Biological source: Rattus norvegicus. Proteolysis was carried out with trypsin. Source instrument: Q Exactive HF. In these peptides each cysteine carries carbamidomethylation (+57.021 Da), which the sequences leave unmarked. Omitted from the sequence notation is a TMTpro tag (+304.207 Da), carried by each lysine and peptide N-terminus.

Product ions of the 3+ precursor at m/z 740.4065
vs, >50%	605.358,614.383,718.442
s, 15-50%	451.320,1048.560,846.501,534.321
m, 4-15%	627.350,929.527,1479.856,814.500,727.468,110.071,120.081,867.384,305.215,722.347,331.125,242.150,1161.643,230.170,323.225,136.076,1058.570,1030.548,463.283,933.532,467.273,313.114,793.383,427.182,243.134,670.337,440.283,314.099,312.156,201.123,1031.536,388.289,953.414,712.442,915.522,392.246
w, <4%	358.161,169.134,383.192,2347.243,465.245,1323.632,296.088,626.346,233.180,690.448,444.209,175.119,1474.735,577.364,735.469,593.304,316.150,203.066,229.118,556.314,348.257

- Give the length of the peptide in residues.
  It has 15 residues.

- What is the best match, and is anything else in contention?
  * SAAALQSDLEDSLYK | near certain

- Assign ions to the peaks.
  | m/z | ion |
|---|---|
| 605.358 | b4 |
| 614.383 | y2 |
| 718.442 | b5 |
| 451.320 | y1 |
| 1048.560 | b8 |
| 846.501 | b6 |
| 534.321 | b3 |
| 929.527 | y5 |
| 814.500 | y4 |
| 727.468 | y3 |
| 305.215 | tag ion |
| 331.125 | QSD internal |
| 242.150 | LQ internal |
| 1161.643 | b9 |
| 136.076 | imm(Y) |
| 1058.570 | y6 |
| 1030.548 | b8-H2O |
| 463.283 | b2 |
| 933.532 | b7 |
| 313.114 | QSD-H2O internal |
| 243.134 | LE internal |
| 201.123 | SL internal |
| 1031.536 | b8-NH3 |
| 915.522 | b7-H2O |
| 392.246 | b1 |
| 358.161 | DLE internal |
| 690.448 | a5 |
| 444.209 | LQSD internal |
| 1474.735 | b12-H2O |
| 577.364 | a4 |
| 316.150 | SDL internal |
| 203.066 | SD internal |
| 229.118 | DL internal |